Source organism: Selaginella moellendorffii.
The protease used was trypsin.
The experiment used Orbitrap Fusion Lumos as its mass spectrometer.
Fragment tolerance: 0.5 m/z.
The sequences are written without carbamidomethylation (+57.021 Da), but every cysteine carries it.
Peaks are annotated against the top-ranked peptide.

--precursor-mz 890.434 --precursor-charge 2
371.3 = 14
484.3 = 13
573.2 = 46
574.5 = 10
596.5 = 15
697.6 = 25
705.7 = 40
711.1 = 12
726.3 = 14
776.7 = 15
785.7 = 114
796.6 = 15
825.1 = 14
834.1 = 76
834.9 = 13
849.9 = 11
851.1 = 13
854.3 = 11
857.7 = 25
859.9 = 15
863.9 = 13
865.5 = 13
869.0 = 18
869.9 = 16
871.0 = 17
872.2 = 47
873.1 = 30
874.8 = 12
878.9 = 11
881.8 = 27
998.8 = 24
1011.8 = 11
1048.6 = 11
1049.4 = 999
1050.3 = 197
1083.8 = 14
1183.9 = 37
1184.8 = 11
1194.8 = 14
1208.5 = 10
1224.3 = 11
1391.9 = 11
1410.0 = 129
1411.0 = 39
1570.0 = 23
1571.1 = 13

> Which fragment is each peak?
697.6 = y7; 998.8 = y10 +TTV; 1183.9 = y12 +GQ; 1410.0 = y14 +PE; 705.7 = y14^2; 1570.0 = y15 +C; 785.7 = y15^2; 834.1 = y16^2 +P; 1083.8 = b10; 881.8 = precursor-H2O^2; 1411.0 = y14 iso1; 1571.1 = y15 iso1

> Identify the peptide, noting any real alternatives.
IPCPEGQTTVTGGTSFK
Estimated probability: 99%

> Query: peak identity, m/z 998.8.
You are looking at y10 at m/z 998.8, which corresponds to the last 10 residues (TTVTGGTSFK), charge 1+.

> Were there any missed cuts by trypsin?
No missed sites.

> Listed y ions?
y7, y10, y12, y14, y15 and y16.